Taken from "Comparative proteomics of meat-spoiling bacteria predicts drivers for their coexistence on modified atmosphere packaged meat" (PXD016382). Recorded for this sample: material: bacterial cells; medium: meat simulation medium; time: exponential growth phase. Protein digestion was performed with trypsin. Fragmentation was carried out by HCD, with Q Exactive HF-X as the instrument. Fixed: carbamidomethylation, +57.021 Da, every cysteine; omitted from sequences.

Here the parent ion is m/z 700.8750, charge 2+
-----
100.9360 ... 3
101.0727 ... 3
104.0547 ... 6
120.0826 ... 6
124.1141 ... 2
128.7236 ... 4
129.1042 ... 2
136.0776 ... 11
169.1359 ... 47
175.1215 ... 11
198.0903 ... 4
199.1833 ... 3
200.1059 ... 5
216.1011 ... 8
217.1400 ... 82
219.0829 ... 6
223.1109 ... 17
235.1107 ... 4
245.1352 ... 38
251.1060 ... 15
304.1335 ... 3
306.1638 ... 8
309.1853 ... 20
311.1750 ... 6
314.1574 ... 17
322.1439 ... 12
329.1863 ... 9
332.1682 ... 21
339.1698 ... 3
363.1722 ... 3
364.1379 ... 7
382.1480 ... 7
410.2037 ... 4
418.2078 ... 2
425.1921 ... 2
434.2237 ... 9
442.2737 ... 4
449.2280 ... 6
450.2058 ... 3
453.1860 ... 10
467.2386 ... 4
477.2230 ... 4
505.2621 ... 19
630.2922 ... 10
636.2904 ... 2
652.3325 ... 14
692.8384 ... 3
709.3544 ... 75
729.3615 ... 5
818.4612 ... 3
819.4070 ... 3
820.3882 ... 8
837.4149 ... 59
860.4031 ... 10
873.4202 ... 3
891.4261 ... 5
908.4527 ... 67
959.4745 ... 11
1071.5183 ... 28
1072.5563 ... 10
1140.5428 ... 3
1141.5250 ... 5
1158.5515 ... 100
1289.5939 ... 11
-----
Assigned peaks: 175.1215 [y1] | 418.2078 [y3] | 630.2922 [y5] | 729.3615 [y6] | 860.4031 [y7] | 959.4745 [y8] | 1072.5563 [y9] | 216.1011 [b2] | 329.1863 [b3] | 442.2737 [b4] | 198.0903 [b2-H2O] | 311.1750 [b3-H2O] | 104.0547 [imm. M]
Proposed peptides:
  NTIIVMVPDNER	90%
Modified residues: none
Molecular formula: C59H101N17O20S
Calculated monoisotopic mass: 1399.7129 Da
Precursor error: +16.0 ppm
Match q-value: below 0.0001
From protein: Transcription-repair-coupling factor (mfd, A0AAW8R9C1)
Location: 407-418
Species: Carnobacterium divergens
Stretches of unproven order: N1-T2, P8-D9, N10-E11
Probable co-eluting peptide: IMSYAQGFAQMR, charge 2, m/z 701.84; its peaks: 245.1352 [b2] | 306.1638 [y2] | 332.1682 [b3] | 434.2237 [y3] | 505.2621 [y4] | 652.3325 [y5] | 709.3544 [y6] | 837.4149 [y7] | 908.4527 [y8] | 1071.5183 [y9] | 1158.5515 [y10] | 1289.5939 [y11]